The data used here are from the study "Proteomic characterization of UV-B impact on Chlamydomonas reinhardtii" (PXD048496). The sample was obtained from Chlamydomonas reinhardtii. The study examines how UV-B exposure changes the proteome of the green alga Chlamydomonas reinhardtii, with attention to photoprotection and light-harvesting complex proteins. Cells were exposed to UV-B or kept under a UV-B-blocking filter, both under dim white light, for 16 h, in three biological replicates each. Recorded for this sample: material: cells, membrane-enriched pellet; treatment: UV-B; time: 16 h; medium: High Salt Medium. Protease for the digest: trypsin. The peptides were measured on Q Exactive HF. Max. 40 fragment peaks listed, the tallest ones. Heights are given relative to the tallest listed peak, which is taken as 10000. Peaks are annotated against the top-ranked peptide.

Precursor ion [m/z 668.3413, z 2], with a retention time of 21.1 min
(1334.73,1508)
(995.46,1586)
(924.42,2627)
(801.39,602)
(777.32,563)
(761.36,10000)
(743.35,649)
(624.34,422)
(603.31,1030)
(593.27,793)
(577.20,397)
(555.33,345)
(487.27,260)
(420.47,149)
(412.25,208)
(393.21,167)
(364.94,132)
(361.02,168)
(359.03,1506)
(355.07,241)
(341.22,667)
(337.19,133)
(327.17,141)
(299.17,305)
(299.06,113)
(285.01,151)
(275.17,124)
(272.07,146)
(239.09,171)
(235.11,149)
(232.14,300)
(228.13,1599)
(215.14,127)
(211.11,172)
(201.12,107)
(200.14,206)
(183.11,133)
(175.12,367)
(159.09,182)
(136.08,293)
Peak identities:
ion	m/z
y(2) +QK	275.17
y(5) +TGC(cam)	593.27
y(7) +PA	761.36
y(8) +Y	924.42
y(9) +A	995.46
b(2) +LN	228.13
b(3) +I	341.22
b(4) +A	412.25
y(7)-H2O	743.35
b(2)-NH3	211.11
a(2)	200.14
internal-NIA	299.17
internal-PATG	327.17
imm Y	136.08
Top hit: LNIAYPATGC(cam)QK (prob. 99%)
Modified residues: carbamidomethylation on C10
Chemical formula: C58H94N16O18S
Theoretical neutral mass: 1334.6653 Da
Explained intensity: 67%
Cleavages seen: 6 of 11
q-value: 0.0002
Protein: 40S ribosomal protein S6 (CHLRE_09g400650v5, A8J1G8)